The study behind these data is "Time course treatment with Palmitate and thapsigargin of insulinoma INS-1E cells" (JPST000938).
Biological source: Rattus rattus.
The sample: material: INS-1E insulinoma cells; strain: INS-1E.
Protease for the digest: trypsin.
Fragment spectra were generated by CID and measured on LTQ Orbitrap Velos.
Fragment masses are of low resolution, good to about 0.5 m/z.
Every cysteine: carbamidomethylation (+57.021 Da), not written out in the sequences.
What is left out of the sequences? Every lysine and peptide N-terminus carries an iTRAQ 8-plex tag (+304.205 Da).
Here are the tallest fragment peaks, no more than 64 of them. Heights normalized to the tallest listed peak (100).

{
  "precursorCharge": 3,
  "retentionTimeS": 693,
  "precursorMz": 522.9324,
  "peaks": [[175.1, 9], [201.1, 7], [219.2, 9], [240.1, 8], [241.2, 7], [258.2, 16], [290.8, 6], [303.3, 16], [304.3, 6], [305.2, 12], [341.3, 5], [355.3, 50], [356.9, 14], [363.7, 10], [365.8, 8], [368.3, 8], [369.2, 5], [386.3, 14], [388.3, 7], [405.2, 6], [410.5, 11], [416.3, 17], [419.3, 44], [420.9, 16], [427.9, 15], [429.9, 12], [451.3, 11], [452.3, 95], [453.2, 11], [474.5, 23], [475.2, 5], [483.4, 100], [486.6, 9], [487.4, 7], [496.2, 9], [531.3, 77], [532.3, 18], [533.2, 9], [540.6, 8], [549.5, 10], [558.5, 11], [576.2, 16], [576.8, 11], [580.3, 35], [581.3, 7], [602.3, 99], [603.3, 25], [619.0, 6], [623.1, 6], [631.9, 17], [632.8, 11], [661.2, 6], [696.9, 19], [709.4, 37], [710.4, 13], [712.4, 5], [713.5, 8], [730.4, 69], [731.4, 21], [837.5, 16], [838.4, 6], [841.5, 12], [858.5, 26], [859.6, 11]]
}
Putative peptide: M[Oxidation]QEQQADLQR
ID confidence: high
Modifications: oxidation on M1
Molecular formula: C56[13C]7H107N20[15N]O23S
Calculated mass: 1565.7775 Da
Neutral mass: 1565.775 Da
Peak assignments: 175.1: y1, 303.3: y2, 355.3: b3^2, 356.9: y6-H2O^2, 365.8: y6^2, 416.3: y3, 419.3: b4^2, 420.9: y7-H2O^2, 429.9: y7^2, 452.3: b1, 453.2: b1 iso1, 474.5: b5-H2O^2, 483.4: b5^2, 531.3: y4, 532.3: y4 iso1, 558.5: y9^2, 580.3: b2, 581.3: b2 iso1, 602.3: y5, 603.3: y5 iso1, 696.9: b9^2, 709.4: b3, 710.4: b3 iso1, 712.4: y6-H2O, 713.5: y6-NH3, 730.4: y6, 731.4: y6 iso1, 837.5: b4, 838.4: b4 iso1, 841.5: y7-NH3, 858.5: y7, 859.6: y7 iso1